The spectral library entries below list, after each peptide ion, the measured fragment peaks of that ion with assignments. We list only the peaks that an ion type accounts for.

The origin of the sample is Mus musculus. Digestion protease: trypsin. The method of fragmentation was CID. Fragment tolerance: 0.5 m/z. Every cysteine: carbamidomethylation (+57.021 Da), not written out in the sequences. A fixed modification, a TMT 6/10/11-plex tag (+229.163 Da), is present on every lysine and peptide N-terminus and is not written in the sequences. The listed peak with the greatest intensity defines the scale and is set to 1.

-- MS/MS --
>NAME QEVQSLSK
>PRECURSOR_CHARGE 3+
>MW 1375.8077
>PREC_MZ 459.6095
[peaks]
332.19,0.053 [y_4(2+)]
376.28,0.164 [y_1]
377.37,0.027 [y_1+i]
448.77,0.830 [b_6-18(2+)]
453.63,1.000 [parent-18(3+)]
463.12,0.338 [y_2]
464.10,0.094 [y_2+i]
501.32,0.364 [b_7(2+) or y_7-18(2+)]
663.24,0.035 [y_4]
714.19,0.044 [b_4]
Conf.: confident

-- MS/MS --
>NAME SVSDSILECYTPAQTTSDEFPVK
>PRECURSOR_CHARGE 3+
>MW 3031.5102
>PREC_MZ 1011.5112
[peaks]
376.22,0.144 [y_1]
377.11,0.049 [y_1+i]
572.22,1.000 [y_3]
573.22,0.408 [y_3+i]
719.23,0.231 [y_4]
720.30,0.136 [y_4+i]
765.87,0.055 [y_12-18(2+)]
775.27,0.507 [y_12(2+)]
818.21,0.096 [b_6]
825.53,0.137 [y_13(2+)]
848.22,0.048 [y_5]
931.30,0.158 [b_7]
932.29,0.119 [b_7+i]
963.26,0.065 [y_6]
987.48,0.145 [y_15(2+)]
1050.38,0.072 [y_7]
1060.40,0.235 [b_8]
1061.34,0.137 [b_8+i]
1222.12,0.104 [b_20-18(2+)]
1231.21,0.407 [b_20(2+)]
1383.36,0.130 [b_10]
1484.46,0.220 [b_11]
1548.50,0.054 [y_12]
Conf.: confident

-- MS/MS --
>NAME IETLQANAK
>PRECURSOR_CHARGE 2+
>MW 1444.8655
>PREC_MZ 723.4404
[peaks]
315.39,0.057 [a_1]
343.37,0.165 [b_1]
376.34,0.201 [y_1]
444.28,0.047 [a_2]
447.38,0.128 [y_2]
472.34,0.283 [b_2]
473.36,0.091 [b_2+i]
561.37,0.246 [y_3]
573.35,0.224 [b_3]
632.50,0.344 [y_4]
668.50,0.055 [b_4-18]
686.40,0.285 [b_4]
714.73,1.000 [parent-18(2+)]
743.37,0.065 [y_5-17]
760.39,0.290 [y_5]
814.40,0.288 [b_5]
815.30,0.046 [b_5+i]
873.59,0.179 [y_6]
885.51,0.192 [b_6]
974.61,0.397 [y_7]
999.55,0.128 [b_7]
1070.58,0.160 [b_8]
1085.55,0.043 [y_8-18]
1103.65,0.415 [y_8]
1104.81,0.031 [y_8+i]
Conf.: confident

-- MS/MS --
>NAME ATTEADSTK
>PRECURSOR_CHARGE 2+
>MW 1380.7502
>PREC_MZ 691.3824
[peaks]
273.26,0.049 [a_1]
301.21,0.113 [b_1]
376.31,0.114 [y_1]
402.26,0.100 [b_2]
477.35,0.046 [y_2]
503.27,0.060 [b_3]
564.32,1.000 [y_3]
565.33,0.075 [y_3+i]
604.24,0.030 [a_4]
632.30,0.241 [b_4]
679.31,0.106 [y_4]
682.39,0.592 [parent-18(2+)]
703.23,0.077 [b_5]
750.41,0.229 [y_5]
800.34,0.018 [b_6-18]
818.33,0.942 [b_6]
819.38,0.082 [b_6+i]
861.47,0.017 [y_6-18]
879.33,0.097 [y_6]
905.37,0.055 [b_7]
980.44,0.111 [y_7]
988.32,0.025 [b_8-18]
1081.55,0.252 [y_8]
Conf.: confident

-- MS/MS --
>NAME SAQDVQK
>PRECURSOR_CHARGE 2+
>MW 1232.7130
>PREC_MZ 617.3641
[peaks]
317.13,0.071 [b_1]
358.22,0.060 [y_1-18]
359.06,0.064 [y_1-17]
376.14,0.242 [y_1]
377.23,0.089 [y_1+i]
388.08,0.128 [b_2]
487.05,0.059 [y_2-17]
504.17,0.170 [y_2]
516.02,0.153 [b_3]
603.20,1.000 [y_3]
608.23,0.528 [parent-18(2+)]
631.25,0.841 [b_4]
718.33,0.150 [y_4]
730.20,0.180 [b_5]
858.20,0.213 [b_6]
917.10,0.100 [y_6]
Conf.: confident